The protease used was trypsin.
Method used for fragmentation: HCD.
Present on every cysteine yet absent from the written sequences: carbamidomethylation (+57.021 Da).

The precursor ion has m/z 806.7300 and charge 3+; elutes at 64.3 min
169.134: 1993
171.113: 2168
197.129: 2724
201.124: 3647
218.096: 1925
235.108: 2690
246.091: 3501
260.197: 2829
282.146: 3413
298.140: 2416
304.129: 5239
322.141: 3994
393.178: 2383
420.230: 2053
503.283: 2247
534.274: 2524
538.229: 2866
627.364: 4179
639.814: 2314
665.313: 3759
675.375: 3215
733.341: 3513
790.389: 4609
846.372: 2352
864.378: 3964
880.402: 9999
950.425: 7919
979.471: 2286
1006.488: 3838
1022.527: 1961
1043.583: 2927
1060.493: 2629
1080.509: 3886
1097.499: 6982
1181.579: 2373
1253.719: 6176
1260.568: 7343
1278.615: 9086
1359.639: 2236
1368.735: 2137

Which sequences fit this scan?
ASYAYAVDISVPTTVSQMNCLK [99%]

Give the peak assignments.
y2 260.197 | b3-H2O 304.129 | b3 322.141 | b4 393.178 | y3 420.230 | y4 534.274 | b5-H2O 538.229 | y11++ 639.814 | y5 665.313 | y7 880.402 | y8 979.471 | y9 1080.509 | y10 1181.579 | y11 1278.615

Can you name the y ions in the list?
y2, y3, y4, y5, y7, y8, y9, y10 and y11.